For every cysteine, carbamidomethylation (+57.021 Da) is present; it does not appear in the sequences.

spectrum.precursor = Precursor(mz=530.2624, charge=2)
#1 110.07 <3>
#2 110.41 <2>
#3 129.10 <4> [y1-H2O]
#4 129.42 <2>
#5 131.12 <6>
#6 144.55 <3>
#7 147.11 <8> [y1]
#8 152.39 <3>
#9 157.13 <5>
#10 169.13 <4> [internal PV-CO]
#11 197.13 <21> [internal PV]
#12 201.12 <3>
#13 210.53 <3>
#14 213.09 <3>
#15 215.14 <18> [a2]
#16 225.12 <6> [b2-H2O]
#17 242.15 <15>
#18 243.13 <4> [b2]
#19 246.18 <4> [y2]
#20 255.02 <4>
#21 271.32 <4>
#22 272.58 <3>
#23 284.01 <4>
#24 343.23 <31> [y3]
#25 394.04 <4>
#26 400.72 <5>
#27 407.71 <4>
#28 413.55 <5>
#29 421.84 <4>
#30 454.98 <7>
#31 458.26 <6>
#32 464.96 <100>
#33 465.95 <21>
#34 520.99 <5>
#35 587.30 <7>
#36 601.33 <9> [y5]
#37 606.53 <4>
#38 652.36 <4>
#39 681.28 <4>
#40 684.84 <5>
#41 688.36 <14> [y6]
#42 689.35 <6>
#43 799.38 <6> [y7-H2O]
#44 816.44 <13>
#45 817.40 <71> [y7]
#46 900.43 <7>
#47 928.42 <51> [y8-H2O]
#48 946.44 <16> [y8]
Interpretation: LEESEEPVK - 0.99
Theoretical neutral mass: 1058.5132 Da | Intensity explained: 49% | Backbone bonds with an ion: 7 of 8 | Neutral mass: 1058.510 Da | Residues whose order the peaks leave open: none

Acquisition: Organism of origin: Homo sapiens. Fragmentation by HCD.